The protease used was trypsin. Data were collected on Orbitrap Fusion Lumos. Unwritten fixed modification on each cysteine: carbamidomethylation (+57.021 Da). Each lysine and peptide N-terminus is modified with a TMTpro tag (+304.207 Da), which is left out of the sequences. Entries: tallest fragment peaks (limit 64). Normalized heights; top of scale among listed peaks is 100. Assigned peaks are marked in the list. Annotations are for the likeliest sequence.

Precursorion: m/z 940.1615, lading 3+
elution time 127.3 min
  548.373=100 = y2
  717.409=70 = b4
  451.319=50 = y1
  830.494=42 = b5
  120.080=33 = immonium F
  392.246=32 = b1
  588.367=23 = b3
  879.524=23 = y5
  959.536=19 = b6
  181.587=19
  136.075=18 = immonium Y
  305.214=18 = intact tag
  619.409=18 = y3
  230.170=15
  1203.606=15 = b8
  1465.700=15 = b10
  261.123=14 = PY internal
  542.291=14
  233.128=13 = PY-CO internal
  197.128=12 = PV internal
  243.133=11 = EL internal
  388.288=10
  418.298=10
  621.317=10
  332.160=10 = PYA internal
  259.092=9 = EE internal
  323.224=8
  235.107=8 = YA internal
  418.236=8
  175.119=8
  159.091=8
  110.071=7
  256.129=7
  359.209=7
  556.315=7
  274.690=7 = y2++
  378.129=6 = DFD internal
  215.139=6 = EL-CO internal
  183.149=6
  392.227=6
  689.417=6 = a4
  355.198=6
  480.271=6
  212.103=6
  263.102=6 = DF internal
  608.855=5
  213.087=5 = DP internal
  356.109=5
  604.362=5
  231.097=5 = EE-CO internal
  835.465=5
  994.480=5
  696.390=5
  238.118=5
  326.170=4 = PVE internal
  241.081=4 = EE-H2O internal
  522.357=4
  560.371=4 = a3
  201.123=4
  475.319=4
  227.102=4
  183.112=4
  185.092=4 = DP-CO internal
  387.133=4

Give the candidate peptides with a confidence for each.
SPVELEEDFDVIFDPYAPK
Conf.: 99%

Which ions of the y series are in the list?
y1, y2, y3 and y5.

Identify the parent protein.
Supervillin (Svil, Q8K4L3), residues 1278 to 1296.

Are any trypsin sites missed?
No.